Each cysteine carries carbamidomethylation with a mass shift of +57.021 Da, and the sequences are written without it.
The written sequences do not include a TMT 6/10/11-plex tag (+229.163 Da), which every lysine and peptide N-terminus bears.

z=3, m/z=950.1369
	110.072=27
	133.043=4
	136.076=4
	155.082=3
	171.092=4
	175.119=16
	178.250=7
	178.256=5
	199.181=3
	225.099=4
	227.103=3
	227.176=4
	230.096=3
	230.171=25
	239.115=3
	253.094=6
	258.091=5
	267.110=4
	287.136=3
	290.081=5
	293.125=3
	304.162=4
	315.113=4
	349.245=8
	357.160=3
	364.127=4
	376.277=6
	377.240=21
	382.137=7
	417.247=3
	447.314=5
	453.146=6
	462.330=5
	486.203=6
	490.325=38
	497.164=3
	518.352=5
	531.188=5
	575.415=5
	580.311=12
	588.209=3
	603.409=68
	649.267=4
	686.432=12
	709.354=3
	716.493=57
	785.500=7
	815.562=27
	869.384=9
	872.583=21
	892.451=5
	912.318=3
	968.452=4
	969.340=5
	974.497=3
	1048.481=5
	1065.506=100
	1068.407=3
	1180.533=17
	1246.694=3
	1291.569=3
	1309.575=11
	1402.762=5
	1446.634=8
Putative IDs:
- FLLIVGPCSADHEDPVCEYIER	0.99
Chemical formula: C123[13C]4H195N30[15N]O39S2
Mass error: +4.0 ppm
Matched intensity: 89%
Protein: Phospho-2-dehydro-3-deoxyheptonate aldolase (Dhaf_2517, B8FUD1)
Location: 47-68
Order not shown by the fragments: P7-D11
Fragment ions: 110.072: imm(H); 133.043: imm(C(cam)); 136.076: imm(Y); 155.082: internal GP; 175.119: y1; 199.181: internal LL-CO; 225.099: internal DH-CO; 227.176: internal LL; 230.096: internal PC-CO; 230.171: whole tag; 239.115: internal HE-CO; 253.094: internal DH; 258.091: internal PC; 267.110: internal HE; 287.136: y2-NH3; 290.081: internal CE; 304.162: y2; 315.113: internal GPC; 349.245: a1; 357.160: internal PVC; 364.127: internal DHE-H2O; 377.240: b1; 382.137: internal DHE; 417.247: y3; 453.146: internal CEY; 462.330: a2; 486.203: internal PVCE; 490.325: b2; 497.164: internal DHED; 531.188: internal PCSAD; 575.415: a3; 580.311: y4; 603.409: b3; 649.267: internal PVCEY; 709.354: y5; 716.493: b4; 815.562: b5; 869.384: y6; 872.583: b6; 892.451: b14++; 968.452: y7; 1048.481: y8-NH3; 1065.506: y8; 1180.533: y9; 1291.569: y10-H2O; 1309.575: y10; 1402.762: b11; 1446.634: y11

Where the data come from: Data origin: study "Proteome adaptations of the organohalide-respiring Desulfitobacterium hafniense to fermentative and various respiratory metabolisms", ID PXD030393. The sample comes from Desulfitobacterium hafniense DCB-2. The sample: strain: DCB-2; material: cells; extract: OFF-Gel peptide fraction; fraction: 01. Proteins were cut into peptides with trypsin. Instrument: Orbitrap Fusion Lumos, HCD.